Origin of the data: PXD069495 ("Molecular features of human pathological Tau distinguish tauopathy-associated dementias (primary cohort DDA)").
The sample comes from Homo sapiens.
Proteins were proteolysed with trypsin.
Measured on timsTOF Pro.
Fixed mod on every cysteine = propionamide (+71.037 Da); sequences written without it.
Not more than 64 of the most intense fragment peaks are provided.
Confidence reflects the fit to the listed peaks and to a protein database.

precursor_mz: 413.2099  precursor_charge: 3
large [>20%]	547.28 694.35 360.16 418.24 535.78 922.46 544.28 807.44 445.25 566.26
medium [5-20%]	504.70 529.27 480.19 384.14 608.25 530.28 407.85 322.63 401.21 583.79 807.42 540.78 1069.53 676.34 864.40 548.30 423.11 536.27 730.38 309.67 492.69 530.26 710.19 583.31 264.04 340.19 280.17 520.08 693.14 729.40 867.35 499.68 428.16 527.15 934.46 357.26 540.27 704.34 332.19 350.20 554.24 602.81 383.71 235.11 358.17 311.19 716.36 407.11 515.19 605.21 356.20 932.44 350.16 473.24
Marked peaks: 360.16 internal-PFD | 401.21 y3-NH3 | 418.24 y3 | 473.24 internal-PFDL | 529.27 y4-H2O | 530.26 y4-NH3 | 544.28 b5 | 547.28 y4 | 583.79 y9++ | 676.34 y5-H2O | 694.35 y5 | 807.44 y6 | 922.46 y7 | 1069.53 y8
Call: APFDLFEN(deam)RK - 60% / APFDLFENR(cit)K - 20%
From protein: Heat shock protein HSP 90-alpha (HSP90AA1, P07900) | Location: 347-356